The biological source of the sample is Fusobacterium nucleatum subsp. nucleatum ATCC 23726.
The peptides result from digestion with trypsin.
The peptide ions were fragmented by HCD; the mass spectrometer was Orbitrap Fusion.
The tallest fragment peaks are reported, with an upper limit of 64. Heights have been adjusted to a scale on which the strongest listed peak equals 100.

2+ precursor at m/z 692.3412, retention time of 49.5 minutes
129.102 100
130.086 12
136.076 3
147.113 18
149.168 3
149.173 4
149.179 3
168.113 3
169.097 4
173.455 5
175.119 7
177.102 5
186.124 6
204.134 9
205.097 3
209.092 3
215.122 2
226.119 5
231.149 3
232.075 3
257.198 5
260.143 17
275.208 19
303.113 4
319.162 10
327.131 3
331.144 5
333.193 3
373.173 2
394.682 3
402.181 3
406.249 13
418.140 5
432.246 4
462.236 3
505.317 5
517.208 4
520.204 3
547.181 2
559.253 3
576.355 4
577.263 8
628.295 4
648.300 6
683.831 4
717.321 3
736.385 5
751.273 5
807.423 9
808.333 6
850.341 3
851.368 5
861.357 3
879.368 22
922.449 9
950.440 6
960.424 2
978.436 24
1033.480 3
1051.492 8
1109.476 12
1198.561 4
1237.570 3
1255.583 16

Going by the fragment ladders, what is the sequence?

Since the precursor at m/z 692.3412 has charge 2+, its neutral mass is 1382.668 Da.

The y ions, taken from the C-terminus, build up from water plus a proton (19.018):
y1 147.113: +128.095 = K
y2 275.208: +128.095 = K
y3 406.249: +131.041 = M
y4 505.317: +99.068 = V
y5 576.355: +71.038 = A
y6 736.385: +160.030 = C(+57.02)
y7 807.423: +71.038 = A
y8 922.449: +115.026 = D
y9 1051.492: +129.043 = E
y10 1198.561: +147.069 = F
y11 1255.583: +57.022 = G
Gap between the last y ion and the whole peptide (MH+): 128.09 = K

From a start of one proton (1.007), the b ions read from the N-terminal end:
b2 186.124: +185.117 = a gap that may be G + K (this step gives no order)
b3 333.193: +147.069 = F
b4 462.236: +129.043 = E
b5 577.263: +115.027 = D
b6 648.300: +71.037 = A
b7 808.333: +160.033 = C(+57.02)
b8 879.368: +71.035 = A
b9 978.436: +99.068 = V
b10 1109.476: +131.040 = M
b11 1237.570: +128.094 = K
Delta (MH+ - H2O - last b): 128.09 = K

Sequence matched: KGFEDAC[Carbamidomethyl]AVMKK (theoretical mass 1382.669 Da).

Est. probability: 0.99
Identified fragments: 129.102 y1-H2O | 978.436 b9 | 879.368 b8 | 275.208 y2 | 147.113 y1 | 260.143 internal-MK | 1255.583 y11 | 406.249 y3 | 130.086 y1-NH3 | 1109.476 b10 | 922.449 y8 | 807.423 y7 | 577.263 b5 | 1051.492 y9 | 950.440 a9 | 648.300 b6 | 808.333 b7 | 186.124 b2 | 851.368 a8 | 331.144 internal-C[Carbamidomethyl]AV | 736.385 y6 | 505.317 y4 | 177.102 internal-GF-CO | 418.140 internal-DAC[Carbamidomethyl]A | 257.198 y2-H2O | 683.831 precursor-NH3^2+ | 1198.561 y10 | 169.097 b2-NH3 | 628.295 y11^2+ | 303.113 internal-AC[Carbamidomethyl]A | 576.355 y5 | 402.181 internal-AC[Carbamidomethyl]AV | 462.236 b4 | 1033.480 y9-H2O | 232.075 internal-AC[Carbamidomethyl] | 559.253 b5-H2O | 333.193 b3 | 168.113 b2-H2O | 1237.570 b11 | 205.097 internal-GF | 861.357 b8-H2O | 960.424 b9-H2O